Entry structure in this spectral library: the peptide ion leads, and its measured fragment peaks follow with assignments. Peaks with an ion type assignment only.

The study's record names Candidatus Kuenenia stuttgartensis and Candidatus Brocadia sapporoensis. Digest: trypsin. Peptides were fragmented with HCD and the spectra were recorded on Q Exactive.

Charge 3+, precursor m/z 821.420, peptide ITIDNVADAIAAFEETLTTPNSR
175.119 110 y1
185.129 71 AI internal
187.072 65 AD internal
187.144 160 a2
215.140 200 b2
219.114 86 AF internal
241.083 83 EE-H2O internal
249.124 111 FE-CO internal
258.109 73 ADA internal
259.094 85 EE internal
277.120 274 FE internal
329.148 100 DNV internal
406.165 78 FEE internal
456.220 180 y4-NH3
473.249 730 y4
574.297 422 y5
639.338 111 b6-NH3
656.365 96 b6
675.345 999 y6
788.428 303 y7
842.431 81 b8
889.479 308 y8
895.460 125 b9-H2O
913.466 181 b9
1018.520 256 y9
1129.554 71 y10-H2O
1147.569 172 y10
1294.641 77 y11
1365.682 72 y12
Posterior probability: 99%

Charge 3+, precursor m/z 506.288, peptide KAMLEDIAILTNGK
129.103 999 y1-H2O
130.087 267 y1-NH3
147.113 384 y1
204.135 492 y2
301.152 237 y3-NH3
318.179 394 y3
402.199 235 y4-NH3
419.227 720 y4
444.266 183 b4
532.311 815 y5
645.398 371 y6
688.336 876 b6
716.435 183 y7
801.421 317 b7
872.457 259 b8
Posterior probability: 99%

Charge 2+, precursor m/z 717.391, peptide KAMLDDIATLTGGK
129.103 999 y1-H2O
130.087 124 y1-NH3
147.113 173 y1
200.140 103 b2
204.135 136 y2
261.157 358 y3
272.161 170 LTG internal
362.205 288 y4
475.290 119 y5
576.338 125 y6
647.375 150 y7
875.481 97 y9
990.515 149 y10
1103.599 108 y11
Posterior probability: 99%

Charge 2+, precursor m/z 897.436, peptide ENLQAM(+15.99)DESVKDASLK
129.102 291 y1-H2O
130.086 232 y1-NH3
147.114 399 y1
226.083 438 b2-H2O
242.150 229 LQ internal
244.094 999 b2
260.198 208 y2
339.168 631 b3-H2O
347.231 195 y3
356.194 173 NLQ internal
357.178 347 b3
418.266 448 y4
467.229 233 b4-H2O
468.213 107 b4-NH3
515.283 121 y5-H2O
533.298 339 y5
538.266 187 b5-H2O
556.275 129 b5
661.389 342 y6
710.841 136 y13-NH3^2
760.456 107 y7
847.495 244 y8
888.935 184 parent-NH3^2
976.537 217 y9
1091.562 244 y10
1238.595 268 y11
1245.635 493 y12-CH4SO
1291.638 108 y12-H2O
1309.625 323 y12
Posterior probability: 99%